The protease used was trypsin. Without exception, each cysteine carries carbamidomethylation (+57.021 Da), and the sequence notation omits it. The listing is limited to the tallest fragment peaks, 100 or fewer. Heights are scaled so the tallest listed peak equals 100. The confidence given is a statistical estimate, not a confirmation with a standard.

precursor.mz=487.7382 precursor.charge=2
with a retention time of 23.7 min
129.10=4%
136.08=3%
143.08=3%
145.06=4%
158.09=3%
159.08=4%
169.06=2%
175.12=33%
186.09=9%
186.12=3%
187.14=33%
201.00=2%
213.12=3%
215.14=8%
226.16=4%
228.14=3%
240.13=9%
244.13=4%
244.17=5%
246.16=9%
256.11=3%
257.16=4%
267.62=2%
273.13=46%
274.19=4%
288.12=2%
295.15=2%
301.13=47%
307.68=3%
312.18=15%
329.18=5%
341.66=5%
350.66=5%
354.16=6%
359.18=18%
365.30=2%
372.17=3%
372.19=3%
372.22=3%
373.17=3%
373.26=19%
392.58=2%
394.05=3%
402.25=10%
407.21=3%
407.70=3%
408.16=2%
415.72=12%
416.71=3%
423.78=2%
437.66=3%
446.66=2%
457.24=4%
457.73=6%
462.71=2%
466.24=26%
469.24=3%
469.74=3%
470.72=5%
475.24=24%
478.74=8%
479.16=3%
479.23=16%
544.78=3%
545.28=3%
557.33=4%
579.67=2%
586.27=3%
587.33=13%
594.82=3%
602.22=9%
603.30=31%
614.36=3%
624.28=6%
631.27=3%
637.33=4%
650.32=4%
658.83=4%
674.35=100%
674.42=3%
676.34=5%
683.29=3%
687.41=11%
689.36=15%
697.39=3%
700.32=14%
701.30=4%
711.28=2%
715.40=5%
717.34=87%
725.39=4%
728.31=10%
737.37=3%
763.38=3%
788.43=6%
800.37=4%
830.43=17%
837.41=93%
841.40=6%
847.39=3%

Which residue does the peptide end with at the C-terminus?
Arginine (R).

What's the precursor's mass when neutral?
973.462 Da, the result of (m/z minus 1.00728) times 2.

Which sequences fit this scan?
{"HYADDVVR": 0.99}

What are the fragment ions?
175.12 (y1); 274.19 (y2); 373.26 (y3); 674.35 (y6); 837.41 (y7); 301.13 (b2); 372.17 (b3); 602.22 (b5); 701.30 (b6); 158.09 (y1-NH3); 257.16 (y2-NH3); 354.16 (b3-H2O); 683.29 (b6-H2O); 273.13 (a2); 478.74 (precursor-H2O²⁺); 479.23 (precursor-NH3²⁺); 136.08 (Imm-Y)